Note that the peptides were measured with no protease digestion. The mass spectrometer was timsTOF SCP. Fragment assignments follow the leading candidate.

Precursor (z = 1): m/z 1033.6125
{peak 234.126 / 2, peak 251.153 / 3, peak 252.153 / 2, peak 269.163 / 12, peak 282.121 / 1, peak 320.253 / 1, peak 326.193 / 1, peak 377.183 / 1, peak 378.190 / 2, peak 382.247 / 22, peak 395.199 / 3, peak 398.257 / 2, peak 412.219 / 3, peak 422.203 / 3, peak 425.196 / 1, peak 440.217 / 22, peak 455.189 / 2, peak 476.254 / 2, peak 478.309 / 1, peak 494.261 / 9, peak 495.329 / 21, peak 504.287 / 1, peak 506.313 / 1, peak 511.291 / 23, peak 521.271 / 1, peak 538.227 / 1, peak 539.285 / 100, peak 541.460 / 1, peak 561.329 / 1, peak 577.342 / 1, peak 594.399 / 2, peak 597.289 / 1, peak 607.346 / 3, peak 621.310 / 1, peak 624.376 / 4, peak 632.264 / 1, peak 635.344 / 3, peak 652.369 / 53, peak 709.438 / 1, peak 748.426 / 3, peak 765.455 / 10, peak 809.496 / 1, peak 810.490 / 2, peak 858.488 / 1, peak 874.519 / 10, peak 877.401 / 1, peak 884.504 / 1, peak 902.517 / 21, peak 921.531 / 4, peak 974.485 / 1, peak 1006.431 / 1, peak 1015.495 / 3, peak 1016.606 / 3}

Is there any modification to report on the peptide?
Yep: cyclisation to pyroglutamate on the N-terminus.

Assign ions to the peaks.
  269.163 y2+ +HL
  382.247 y3+ +L
  495.329 y4+ +I
  594.399 y5+ +V
  809.496 y7+ +TN
  440.217 b4+
  539.285 b5+ +V
  652.369 b6+ +I
  765.455 b7+ +L
  902.517 b8+ +H
  251.153 y2-H2O+
  422.203 b4-H2O+
  521.271 b5-H2O+
  635.344 b6-NH3+
  748.426 b7-NH3+
  884.504 b8-H2O+
  412.219 a4+
  511.291 a5+
  624.376 a6+
  874.519 a8+

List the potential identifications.
- [Gln->pyro-Glu]-QLTNVILHL, 0.99

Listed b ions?
b4, b5, b6, b7 and b8.

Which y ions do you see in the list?
y2, y3, y4, y5 and y7.

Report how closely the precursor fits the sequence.
Computed m/z 1033.6041, giving +8.2 ppm error.

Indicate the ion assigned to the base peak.
The ion at m/z 539.285 is b5+, corresponding to the first 5 residues (QLTNV), charge 1+.